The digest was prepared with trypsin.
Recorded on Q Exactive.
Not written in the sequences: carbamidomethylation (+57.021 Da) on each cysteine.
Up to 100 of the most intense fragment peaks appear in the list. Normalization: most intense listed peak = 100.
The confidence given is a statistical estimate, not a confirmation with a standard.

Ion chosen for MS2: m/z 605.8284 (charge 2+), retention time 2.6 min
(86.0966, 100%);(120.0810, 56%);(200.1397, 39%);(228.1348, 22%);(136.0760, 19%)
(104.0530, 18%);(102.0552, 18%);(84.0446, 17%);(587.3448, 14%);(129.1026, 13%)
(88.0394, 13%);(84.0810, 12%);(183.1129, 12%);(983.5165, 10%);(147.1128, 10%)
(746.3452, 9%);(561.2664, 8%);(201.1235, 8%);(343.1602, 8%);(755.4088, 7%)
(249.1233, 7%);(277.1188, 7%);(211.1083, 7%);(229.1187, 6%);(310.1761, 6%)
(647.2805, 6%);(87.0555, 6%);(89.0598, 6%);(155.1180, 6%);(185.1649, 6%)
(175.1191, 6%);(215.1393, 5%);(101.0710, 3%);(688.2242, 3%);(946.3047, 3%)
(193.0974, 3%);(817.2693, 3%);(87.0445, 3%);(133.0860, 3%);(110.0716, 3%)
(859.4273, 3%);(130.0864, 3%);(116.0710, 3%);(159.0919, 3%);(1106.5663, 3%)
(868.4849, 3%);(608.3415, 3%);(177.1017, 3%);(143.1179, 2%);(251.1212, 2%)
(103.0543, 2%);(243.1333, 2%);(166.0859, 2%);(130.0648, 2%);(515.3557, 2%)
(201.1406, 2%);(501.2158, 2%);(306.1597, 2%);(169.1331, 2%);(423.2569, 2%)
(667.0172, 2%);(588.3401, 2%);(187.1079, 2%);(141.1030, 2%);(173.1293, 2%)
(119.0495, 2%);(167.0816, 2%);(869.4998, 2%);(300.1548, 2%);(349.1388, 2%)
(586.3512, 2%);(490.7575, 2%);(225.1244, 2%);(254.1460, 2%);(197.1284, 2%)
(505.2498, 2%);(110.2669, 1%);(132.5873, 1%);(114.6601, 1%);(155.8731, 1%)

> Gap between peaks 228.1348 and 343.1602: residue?
Difference 115.0254, in line with aspartate (D) (residue mass 115.0269).

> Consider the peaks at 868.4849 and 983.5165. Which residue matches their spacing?
The difference is 115.0316, which corresponds to aspartate (D), residue mass 115.0269.

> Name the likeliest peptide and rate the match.
NLDIFNALYK
Confidence: 99%

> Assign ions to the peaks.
{"immonium K-NH3": 84.0810, "immonium L/I": 86.0966, "a1": 87.0555, "immonium D": 88.0394, "immonium F": 120.0810, "y1-H2O": 129.1026, "y1-NH3": 130.0864, "immonium Y": 136.0760, "y1": 147.1128, "a2": 200.1397, "internal LD-CO": 201.1235, "a2 iso1": 201.1406, "b2-NH3": 211.1083, "b2": 228.1348, "internal LD": 229.1187, "y2": 310.1761, "b3": 343.1602, "y3": 423.2569, "y5": 608.3415, "y6": 755.4088, "y7": 868.4849, "y8": 983.5165}

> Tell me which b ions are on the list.
b2 and b3.

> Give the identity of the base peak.
The ion observed at m/z 86.0966 is immonium L/I. It represents the immonium ion of leucine or isoleucine.

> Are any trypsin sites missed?
Missed cleavages: none.